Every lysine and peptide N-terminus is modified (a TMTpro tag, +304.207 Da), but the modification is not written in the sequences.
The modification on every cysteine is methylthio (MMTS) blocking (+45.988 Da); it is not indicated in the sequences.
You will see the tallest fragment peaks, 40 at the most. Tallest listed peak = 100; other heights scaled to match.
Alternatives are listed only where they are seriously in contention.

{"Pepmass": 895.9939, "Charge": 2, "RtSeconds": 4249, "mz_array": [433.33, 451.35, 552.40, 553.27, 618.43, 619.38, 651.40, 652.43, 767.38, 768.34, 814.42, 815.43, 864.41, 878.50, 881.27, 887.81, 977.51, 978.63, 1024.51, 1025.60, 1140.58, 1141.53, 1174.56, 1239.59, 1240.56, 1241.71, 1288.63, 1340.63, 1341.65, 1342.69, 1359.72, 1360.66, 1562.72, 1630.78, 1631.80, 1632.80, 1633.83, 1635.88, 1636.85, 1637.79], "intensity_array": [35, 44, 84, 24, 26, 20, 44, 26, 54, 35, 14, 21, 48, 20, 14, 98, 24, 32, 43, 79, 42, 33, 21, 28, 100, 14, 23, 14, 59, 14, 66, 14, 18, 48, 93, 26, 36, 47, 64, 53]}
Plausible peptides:
1) QANCPLYVTK	secure
Modified residues: only the fixed ones; Precursor error: +0.9 ppm; Bond coverage: 8 of 9; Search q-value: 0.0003; Protein match: Dihydropyrimidinase-related protein 4 (DPYSL4, O14531); Precursor neutral mass: 1789.973 Da
Labelled peaks:
y2	552.40
b4	767.38
b5	864.41
y3	651.40
y1	451.35
y6	1024.51
b7	1140.58
b1	433.33
b7 13C	1141.53
b8	1239.59
b3	618.43
y2 13C	553.27
b6	977.51
b9	1340.63
y4	814.42

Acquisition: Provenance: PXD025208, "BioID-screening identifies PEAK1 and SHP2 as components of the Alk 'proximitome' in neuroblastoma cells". Species of origin: Homo sapiens. Sample conditions: strain: neuroblastoma cell line expressing inducible ALK-BirA*; material: cells; extract: streptavidin pull-down of biotinylated proteins. Digest: trypsin. The mass spectrometer used was Orbitrap Fusion Lumos, with CID as the fragmentation method. Low-resolution MS/MS; allow 0.5 m/z on fragment masses.